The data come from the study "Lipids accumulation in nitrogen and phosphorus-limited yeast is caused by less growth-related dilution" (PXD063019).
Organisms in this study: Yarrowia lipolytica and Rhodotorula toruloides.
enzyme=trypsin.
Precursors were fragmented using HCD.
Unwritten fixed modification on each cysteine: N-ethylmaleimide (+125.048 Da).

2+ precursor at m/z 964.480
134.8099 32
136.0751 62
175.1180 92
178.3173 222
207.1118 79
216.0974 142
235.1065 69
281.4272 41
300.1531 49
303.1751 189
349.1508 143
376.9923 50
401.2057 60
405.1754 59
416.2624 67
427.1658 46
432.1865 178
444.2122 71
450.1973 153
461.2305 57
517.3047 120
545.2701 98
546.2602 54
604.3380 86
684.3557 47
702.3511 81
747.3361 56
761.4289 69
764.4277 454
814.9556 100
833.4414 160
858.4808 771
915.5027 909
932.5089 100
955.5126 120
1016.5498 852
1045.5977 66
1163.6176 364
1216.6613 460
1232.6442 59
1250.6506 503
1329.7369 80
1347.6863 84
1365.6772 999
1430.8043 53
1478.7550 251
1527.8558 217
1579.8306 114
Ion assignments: 175.1180 (y1); 303.1751 (y2); 416.2624 (y3); 517.3047 (y4); 761.4289 (y6); 858.4808 (y7); 915.5027 (y8); 1016.5498 (y9); 1163.6176 (y10); 1250.6506 (y11); 1365.6772 (y12); 1478.7550 (y13); 235.1065 (b2); 349.1508 (b3); 450.1973 (b4); 1232.6442 (y11-18); 432.1865 (b4-18); 545.2701 (b5-18); 546.2602 (b5-17); 747.3361 (b7-18); 207.1118 (a2); 216.0974 (internal-NT); 136.0751 (immonium Y)
Best match: AYNTLDSFTGPPFTIQR
Certainty: 99%
Molecular formula: C88H130N22O27
Bond coverage: 14 of 16
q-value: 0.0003
Measured neutral mass: 1926.945 Da
Probable co-eluting peptide: LGETPTLGNLVTQSASLAR (2+), giving 300.1531 (b3); 604.3380 (y6); 833.4414 (y8); 932.5089 (y9); 1045.5977 (y10); 1216.6613 (y12); 1329.7369 (y13)